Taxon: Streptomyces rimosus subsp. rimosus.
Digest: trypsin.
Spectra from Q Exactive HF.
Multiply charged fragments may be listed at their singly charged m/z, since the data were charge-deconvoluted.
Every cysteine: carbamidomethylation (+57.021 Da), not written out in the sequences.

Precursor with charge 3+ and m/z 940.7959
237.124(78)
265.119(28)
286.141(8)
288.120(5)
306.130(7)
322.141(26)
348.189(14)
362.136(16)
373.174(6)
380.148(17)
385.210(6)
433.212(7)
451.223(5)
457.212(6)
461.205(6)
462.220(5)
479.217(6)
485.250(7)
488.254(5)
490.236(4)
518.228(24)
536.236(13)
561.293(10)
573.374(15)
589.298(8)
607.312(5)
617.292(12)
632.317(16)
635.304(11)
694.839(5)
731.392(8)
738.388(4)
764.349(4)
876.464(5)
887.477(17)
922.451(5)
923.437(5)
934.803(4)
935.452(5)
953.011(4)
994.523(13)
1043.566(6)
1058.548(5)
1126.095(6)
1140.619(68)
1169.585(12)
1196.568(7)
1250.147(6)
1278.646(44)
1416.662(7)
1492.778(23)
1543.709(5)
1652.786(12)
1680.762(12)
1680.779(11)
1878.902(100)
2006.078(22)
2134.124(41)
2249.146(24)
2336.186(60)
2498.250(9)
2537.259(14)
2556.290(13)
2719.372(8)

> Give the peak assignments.
348.189 y4; 485.250 y5; 632.317 y6; 731.392 y7; 887.477 y9; 1043.566 y11; 1140.619 y12; 953.011 y19(2+); 2006.078 y20; 2134.124 y22; 2249.146 y23; 2336.186 y24; 2556.290 y26; 1278.646 y26(2+); 265.119 b2; 322.141 b3; 1543.709 b15; 1680.762 b16; 994.523 y20-18(2+); 1058.548 y22-18(2+); 237.124 a2; 934.803 parent-18(3+)

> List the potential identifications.
TYGYSDGATTTRPTAHPGVGVVFHSGGK (0.99)